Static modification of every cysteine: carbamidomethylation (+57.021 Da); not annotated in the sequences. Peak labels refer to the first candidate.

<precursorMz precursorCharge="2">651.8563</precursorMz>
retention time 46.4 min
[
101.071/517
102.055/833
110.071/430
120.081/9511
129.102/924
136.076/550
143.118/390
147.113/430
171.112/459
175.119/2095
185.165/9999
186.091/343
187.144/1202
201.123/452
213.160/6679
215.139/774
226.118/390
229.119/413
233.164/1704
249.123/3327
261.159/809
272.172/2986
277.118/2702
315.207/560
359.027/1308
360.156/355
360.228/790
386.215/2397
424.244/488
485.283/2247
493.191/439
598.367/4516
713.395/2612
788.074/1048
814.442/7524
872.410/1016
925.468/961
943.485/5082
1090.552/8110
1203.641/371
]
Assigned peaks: 175.119: y1, 272.172: y2, 386.215: y3, 485.283: y4, 598.367: y5, 713.395: y6, 814.442: y7, 943.485: y8, 1090.552: y9, 1203.641: y10, 213.160: b2, 360.228: b3, 925.468: y8-H2O, 185.165: a2, 201.123: DL-CO internal, 229.119: DL internal, 233.164: LF-CO internal, 249.123: FE-CO internal, 261.159: LF internal, 277.118: FE internal, 493.191: FETD internal, 102.055: E immonium, 120.081: F immonium
Best hit: VLFETDLVNPR
Reliability: almost certain
Mods: none
Molecular formula: C59H95N15O18
Share of listed intensity explained: 87%
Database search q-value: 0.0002
Measured neutral mass: 1301.698 Da
Order taken from the database: none

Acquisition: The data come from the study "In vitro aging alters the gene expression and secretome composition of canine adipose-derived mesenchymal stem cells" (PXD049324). Sample source (organism): Canis lupus familiaris. The sample: strain: adipose-derived mesenchymal stem cells; material: secretome (conditioned culture medium); health: healthy donor; medium: serum-free DMEM low glucose, 48 h; extract: TCA/deoxycholate protein precipitation, trypsin digest. The sample was digested using trypsin. MS/MS acquired on Q Exactive Plus.